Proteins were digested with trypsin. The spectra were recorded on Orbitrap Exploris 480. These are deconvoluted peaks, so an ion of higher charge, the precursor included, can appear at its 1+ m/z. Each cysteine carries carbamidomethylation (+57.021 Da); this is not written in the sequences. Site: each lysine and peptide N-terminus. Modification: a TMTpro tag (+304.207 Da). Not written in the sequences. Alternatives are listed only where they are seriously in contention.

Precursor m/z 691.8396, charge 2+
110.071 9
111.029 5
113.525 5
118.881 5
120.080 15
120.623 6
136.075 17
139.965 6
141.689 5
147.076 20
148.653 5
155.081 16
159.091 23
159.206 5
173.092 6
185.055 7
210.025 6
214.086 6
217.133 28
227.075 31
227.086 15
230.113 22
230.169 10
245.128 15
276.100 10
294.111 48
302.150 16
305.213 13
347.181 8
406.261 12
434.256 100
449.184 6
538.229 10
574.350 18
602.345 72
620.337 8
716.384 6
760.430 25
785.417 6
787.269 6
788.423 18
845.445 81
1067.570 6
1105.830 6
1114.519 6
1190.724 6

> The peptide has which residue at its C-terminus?
Glutamine, Q.

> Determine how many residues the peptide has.
A total of 9 residues.

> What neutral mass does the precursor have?
Computed: 1381.665 Da. Method: (m/z − 1.00728) × 2.

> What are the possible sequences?
1) EPAWGPFM(ox)Q	99%

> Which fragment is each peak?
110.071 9 ?
111.029 5 ?
113.525 5 ?
118.881 5 ?
120.080 15 Imm-F
120.623 6 ?
136.075 17 ?
139.965 6 ?
141.689 5 ?
147.076 20 y1
148.653 5 ?
155.081 16 GP internal
159.091 23 Imm-W
159.206 5 ?
173.092 6 ?
185.055 7 ?
210.025 6 ?
214.086 6 ?
217.133 28 PF-CO internal
227.075 31 ?
227.086 15 ?
230.113 22 y2-CH4SO
230.169 10 ?
245.128 15 PF internal
276.100 10 y2-H2O
294.111 48 y2
302.150 16 GPF internal
305.213 13 tag ion
347.181 8 ?
406.261 12 a1
434.256 100 b1
449.184 6 GPFM(ox) internal
538.229 10 y4
574.350 18 a3
602.345 72 b3
620.337 8 ?
716.384 6 ?
760.430 25 a4
785.417 6 ?
787.269 6 ?
788.423 18 b4
845.445 81 b5
1067.570 6 ?
1105.830 6 ?
1114.519 6 ?
1190.724 6 ?

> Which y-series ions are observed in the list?
y1, y2 and y4.